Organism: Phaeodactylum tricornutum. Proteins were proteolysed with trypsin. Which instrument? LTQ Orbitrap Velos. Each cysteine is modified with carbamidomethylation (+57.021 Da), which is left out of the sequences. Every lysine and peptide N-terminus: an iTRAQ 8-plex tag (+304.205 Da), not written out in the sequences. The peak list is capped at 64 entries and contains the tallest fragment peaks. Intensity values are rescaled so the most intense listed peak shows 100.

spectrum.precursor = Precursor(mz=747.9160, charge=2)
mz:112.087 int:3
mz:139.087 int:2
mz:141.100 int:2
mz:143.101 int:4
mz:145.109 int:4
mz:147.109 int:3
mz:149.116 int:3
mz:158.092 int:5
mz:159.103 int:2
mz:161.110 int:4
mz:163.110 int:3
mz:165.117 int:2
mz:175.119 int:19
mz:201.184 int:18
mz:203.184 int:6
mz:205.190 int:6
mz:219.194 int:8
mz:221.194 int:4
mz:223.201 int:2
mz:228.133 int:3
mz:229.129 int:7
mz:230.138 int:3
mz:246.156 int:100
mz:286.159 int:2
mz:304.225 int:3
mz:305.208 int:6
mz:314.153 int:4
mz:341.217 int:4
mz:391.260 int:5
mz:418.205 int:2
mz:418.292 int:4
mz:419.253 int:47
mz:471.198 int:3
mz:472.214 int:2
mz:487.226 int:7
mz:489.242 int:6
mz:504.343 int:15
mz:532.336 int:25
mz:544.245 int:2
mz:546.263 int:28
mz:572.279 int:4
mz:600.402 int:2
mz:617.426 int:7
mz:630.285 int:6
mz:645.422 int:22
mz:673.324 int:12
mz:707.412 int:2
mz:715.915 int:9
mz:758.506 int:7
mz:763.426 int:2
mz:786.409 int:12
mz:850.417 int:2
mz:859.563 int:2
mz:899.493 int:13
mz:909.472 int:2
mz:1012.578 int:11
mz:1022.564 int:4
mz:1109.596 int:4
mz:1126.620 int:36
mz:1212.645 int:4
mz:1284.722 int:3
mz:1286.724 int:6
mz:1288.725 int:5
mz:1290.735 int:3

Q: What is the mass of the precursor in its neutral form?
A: The calculation (m/z − 1.00728) × 2 returns 1493.817 Da.

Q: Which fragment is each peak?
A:
175.119: y1
246.156: y2
418.205: y4
489.242: y5
850.417: y8
419.253: b1
532.336: b2
645.422: b3
758.506: b4
859.563: b5
158.092: y1-NH3
229.129: y2-NH3
472.214: y5-NH3
572.279: y6-CH4SO
673.324: y7-CH4SO
786.409: y8-CH4SO
899.493: y9-CH4SO
1012.578: y10-CH4SO
391.260: a1
504.343: a2
617.426: a3
715.915: precursor-CH4SO^2+
112.087: immonium R-NH3

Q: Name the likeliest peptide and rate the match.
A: NLLITM(+15.99)AGN(+0.98)AR
Estimated confidence: 0.99